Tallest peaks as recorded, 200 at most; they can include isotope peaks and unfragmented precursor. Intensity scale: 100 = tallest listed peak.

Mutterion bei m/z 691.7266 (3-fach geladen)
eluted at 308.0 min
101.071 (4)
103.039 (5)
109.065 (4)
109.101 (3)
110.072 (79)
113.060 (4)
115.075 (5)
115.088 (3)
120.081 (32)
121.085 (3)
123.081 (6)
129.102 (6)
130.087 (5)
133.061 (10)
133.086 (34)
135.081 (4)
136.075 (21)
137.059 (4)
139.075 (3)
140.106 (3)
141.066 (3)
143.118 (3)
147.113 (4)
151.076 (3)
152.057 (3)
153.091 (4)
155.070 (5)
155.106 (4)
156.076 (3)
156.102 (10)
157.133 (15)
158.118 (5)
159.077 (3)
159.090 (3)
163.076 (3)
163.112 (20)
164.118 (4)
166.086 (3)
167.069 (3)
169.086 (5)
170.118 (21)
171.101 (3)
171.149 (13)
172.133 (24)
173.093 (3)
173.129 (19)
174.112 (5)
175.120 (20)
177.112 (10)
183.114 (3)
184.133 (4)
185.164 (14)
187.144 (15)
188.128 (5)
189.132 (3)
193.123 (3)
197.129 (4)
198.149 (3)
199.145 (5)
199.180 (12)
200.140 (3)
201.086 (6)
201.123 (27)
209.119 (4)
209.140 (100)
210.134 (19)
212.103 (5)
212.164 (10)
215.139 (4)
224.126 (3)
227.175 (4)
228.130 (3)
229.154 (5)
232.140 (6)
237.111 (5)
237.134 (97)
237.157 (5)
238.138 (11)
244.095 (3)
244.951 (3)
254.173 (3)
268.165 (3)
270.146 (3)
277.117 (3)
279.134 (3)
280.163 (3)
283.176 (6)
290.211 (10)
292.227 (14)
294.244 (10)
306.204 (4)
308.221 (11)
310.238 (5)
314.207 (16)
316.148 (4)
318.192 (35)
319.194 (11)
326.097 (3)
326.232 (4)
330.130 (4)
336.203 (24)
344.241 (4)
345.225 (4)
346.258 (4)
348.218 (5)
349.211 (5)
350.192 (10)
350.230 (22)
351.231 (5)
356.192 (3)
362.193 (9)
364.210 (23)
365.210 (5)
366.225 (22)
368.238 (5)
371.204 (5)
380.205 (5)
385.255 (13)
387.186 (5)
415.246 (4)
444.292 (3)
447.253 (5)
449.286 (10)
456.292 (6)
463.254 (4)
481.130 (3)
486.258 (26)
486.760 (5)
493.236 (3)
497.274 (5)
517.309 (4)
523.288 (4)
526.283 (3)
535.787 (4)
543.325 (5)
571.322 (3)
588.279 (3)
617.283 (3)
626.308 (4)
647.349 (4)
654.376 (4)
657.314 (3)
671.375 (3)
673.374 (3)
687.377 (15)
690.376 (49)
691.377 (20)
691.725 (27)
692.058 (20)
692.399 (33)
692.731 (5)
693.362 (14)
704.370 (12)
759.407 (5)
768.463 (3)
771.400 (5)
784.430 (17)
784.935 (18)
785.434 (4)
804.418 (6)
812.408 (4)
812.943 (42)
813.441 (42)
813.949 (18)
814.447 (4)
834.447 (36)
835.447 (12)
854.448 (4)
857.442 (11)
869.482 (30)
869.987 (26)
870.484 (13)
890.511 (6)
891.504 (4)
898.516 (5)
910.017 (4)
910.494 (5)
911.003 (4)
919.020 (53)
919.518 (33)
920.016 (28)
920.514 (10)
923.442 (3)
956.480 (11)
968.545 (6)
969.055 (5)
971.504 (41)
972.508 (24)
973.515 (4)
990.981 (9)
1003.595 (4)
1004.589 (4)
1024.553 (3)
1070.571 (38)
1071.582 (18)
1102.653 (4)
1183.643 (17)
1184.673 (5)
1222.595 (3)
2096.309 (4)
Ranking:
#1 HVVIGPSSLIVHFNEVIGR: 99%
Modifications: none | Calculated mass: 2072.1531 Da | Mass error: +2.4 ppm | Explained intensity: 58% | Backbone bonds with an ion: 14 of 18 | From protein: Hepatocyte growth factor receptor (MET, P08581) | Organism: Homo sapiens | Precursor neutral mass: 2072.158 Da | Residues the ladder does not order: P6-L9, N14-E15
What each peak is:
a2	209.140
b2	237.134
imm H	110.072
y17 2+	919.020
y15 2+	812.943
y15 2+ iso1	813.441
y8	971.504
y9	1070.571
y7	834.447
b3-H2O	318.192
precursor 3+ iso2	692.399
y17 2+ iso1	919.518
imm F	120.081
y16 2+	869.482
y17 2+ iso2	920.016
int SL	201.123
precursor 3+	691.725
y8 2+	486.258
y16 2+ iso1	869.987
y8 iso1	972.508
b3	336.203
y1	175.120
precursor 3+ iso1	692.058
int SL-CO	173.129
y15 2+ iso2	813.949
y9 iso1	1071.582
y14 2+ iso1	784.935
y10	1183.643
y14 2+	784.430
int SLI	314.207
y6	687.377
int VV-CO	171.149
y16 2+ iso2	870.484
y7 iso1	835.447
int LI-CO	199.180
b3-H2O iso1	319.194
b2 iso1	238.138
b4	449.286
y17 2+ iso3	920.514
y2	232.140
y18 2+	968.545
b9	890.511
y17-NH3 2+	910.494
precursor 3+ iso3	692.731
int VV	199.145
b8-H2O	759.407
y8 2+ iso1	486.760
b8-H2O 2+	380.205
y14 2+ iso2	785.434
y15 2+ iso3	814.447
b10	1003.595
y8 iso2	973.515
y9 2+	535.787
b10 iso1	1004.589
b11	1102.653
y3	345.225
int LI	227.175
y17-H2O 2+	910.017
y17-NH3 2+ iso1	911.003
int SL-H2O	183.114
y4	444.292
int IGP	268.165
int NE	244.095
imm F iso1	121.085

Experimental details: The analysed material came from Homo sapiens. Sample conditions: extract: multidrug inhibitor bead kinase enrichment; method: 2 m monolithic silica-C18 column, Q Exactive. The peptide ions were fragmented by HCD.